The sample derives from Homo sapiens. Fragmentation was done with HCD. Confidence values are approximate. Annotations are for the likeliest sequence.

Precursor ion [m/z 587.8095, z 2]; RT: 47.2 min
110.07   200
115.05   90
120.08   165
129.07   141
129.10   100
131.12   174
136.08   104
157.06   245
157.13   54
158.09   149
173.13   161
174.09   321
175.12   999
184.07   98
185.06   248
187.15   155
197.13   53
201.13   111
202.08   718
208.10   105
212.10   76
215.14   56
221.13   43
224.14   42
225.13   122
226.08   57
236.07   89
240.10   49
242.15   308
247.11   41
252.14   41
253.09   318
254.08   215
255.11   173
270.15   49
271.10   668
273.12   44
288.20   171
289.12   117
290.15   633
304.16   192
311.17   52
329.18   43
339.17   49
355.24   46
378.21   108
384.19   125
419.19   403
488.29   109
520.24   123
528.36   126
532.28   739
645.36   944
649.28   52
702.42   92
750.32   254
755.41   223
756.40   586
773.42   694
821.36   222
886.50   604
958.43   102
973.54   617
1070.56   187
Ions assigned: y1 (175.12); y2 (290.15); y3 (419.19); y4 (532.28); y5 (645.36); y6 (773.42); y7 (886.50); y8 (973.54); b2 (202.08); b3 (289.12); y1-NH3 (158.09); y2-NH3 (273.12); y6-H2O (755.41); y6-NH3 (756.40); y6-H2O++ (378.21); b2-H2O (184.07); b2-NH3 (185.06); b3-H2O (271.10); b4-H2O (384.19); a2 (174.09); internal-SL-CO (173.13); internal-SL (201.13); internal-LQ (242.15); internal-SLQ-H2O (311.17); internal-SLQ (329.18); internal-LQL (355.24)
Best match: NSSLQLLEDR (very high)
Share of listed intensity explained: 68%
Backbone bonds with an ion: 8 of 9